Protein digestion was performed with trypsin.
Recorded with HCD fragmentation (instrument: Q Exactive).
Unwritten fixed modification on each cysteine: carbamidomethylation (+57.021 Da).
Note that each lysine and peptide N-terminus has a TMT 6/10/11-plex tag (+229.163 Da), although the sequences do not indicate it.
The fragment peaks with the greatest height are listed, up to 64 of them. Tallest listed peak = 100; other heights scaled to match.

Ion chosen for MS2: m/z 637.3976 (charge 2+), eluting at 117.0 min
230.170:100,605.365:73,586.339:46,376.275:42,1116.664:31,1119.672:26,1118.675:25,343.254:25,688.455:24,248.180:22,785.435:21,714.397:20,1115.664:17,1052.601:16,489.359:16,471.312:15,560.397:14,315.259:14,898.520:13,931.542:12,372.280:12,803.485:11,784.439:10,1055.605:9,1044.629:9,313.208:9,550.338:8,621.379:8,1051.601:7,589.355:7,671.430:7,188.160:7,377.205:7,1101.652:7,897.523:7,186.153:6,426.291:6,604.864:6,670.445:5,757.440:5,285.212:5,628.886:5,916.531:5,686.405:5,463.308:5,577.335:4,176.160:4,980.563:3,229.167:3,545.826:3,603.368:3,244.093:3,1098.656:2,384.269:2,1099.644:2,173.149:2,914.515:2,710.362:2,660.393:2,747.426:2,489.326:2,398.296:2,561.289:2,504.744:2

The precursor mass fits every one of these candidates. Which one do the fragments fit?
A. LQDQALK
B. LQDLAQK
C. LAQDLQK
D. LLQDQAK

Selected: A, LQDQALK. How many b and y ions does each candidate match? 12 for A, 8 for B, 4 for C and 4 for D.

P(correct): 99%
Fragment annotation: cleaved tag (230.170), a(1) (315.259), b(1) (343.254), y(1) (376.275), b(2) (471.312), y(2) (489.359), y(3) (560.397), b(3) (586.339), p-NH3²⁺ (628.886), y(4)-H2O (670.445), y(4)-NH3 (671.430), a(4) (686.405), y(4) (688.455), b(4) (714.397), a(5) (757.440), b(5) (785.435), y(5) (803.485), b(6) (898.520), y(6)-NH3 (914.515), y(6) (931.542)